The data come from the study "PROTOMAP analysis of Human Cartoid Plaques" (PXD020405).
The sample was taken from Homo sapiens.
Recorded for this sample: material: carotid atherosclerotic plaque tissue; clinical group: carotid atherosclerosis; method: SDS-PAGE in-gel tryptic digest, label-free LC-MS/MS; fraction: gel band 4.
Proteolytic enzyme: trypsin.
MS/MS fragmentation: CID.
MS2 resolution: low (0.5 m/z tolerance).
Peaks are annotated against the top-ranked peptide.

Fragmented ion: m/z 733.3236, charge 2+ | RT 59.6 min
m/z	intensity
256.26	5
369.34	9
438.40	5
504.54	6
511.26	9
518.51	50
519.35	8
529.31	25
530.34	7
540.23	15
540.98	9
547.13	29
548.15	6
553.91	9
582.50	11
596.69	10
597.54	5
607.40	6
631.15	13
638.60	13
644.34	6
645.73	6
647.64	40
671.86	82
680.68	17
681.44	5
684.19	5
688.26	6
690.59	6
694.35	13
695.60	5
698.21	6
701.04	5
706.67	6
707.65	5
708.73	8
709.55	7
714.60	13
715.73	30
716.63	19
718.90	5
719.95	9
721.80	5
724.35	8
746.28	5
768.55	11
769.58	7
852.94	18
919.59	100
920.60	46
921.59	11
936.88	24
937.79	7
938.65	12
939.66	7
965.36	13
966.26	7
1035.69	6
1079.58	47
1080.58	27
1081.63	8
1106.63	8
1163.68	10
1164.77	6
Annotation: 607.40 is y4; 694.35 is y5; 919.59 is y7; 1079.58 is y8; 540.23 is y8 2+; 647.64 is y10 2+; 547.13 is b5; 644.34 is b6; 638.60 is y10-H2O 2+; 256.26 is b3-H2O; 369.34 is b4-H2O; 529.31 is b5-H2O; 724.35 is prec-H2O 2+; 530.34 is b5-H2O 13C; 548.15 is b5 13C; 920.60 is y7 13C; 1080.58 is y8 13C
ID: TATLC[+57.0215]PQSC[+71.0371]EER (more likely than not, 65%); or something unlisted (less likely, 35%)